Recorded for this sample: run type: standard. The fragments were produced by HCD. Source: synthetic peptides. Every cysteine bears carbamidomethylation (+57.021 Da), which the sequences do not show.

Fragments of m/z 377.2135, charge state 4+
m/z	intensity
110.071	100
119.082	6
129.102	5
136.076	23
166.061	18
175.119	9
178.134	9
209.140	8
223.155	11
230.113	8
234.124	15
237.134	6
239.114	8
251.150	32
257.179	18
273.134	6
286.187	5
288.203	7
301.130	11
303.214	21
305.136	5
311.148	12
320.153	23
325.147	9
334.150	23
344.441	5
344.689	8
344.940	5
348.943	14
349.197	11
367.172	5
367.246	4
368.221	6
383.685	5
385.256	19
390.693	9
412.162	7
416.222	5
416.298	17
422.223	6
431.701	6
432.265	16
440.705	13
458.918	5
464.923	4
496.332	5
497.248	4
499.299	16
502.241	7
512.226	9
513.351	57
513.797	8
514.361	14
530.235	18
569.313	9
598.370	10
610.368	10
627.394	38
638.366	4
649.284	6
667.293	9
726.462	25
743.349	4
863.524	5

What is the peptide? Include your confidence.
1. LHTQYHVNPLRK: 99%

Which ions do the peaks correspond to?
| m/z | ion |
|---|---|
| 110.071 | H immonium |
| 129.102 | y1-H2O+ |
| 136.076 | Y immonium |
| 209.140 | internal HV-CO |
| 223.155 | a2+ |
| 230.113 | internal TQ |
| 237.134 | internal HV |
| 239.114 | internal HT |
| 251.150 | b2+ |
| 257.179 | y4++ |
| 273.134 | internal YH-CO |
| 286.187 | y2-NH3+ |
| 301.130 | internal YH |
| 303.214 | y2+ |
| 348.943 | y11++++ |
| 349.197 | y11++++ M+1 |
| 367.172 | internal HTQ |
| 367.246 | internal PLR |
| 390.693 | b6++ |
| 416.298 | y3+ |
| 432.265 | y7++ |
| 464.923 | y11+++ |
| 497.248 | b8++ |
| 513.351 | y4+ |
| 513.797 | y8++ |
| 530.235 | internal HTQY |
| 569.313 | y9-NH3++ |
| 610.368 | y5-NH3+ |
| 627.394 | y5+ |
| 726.462 | y6+ |
| 863.524 | y7+ |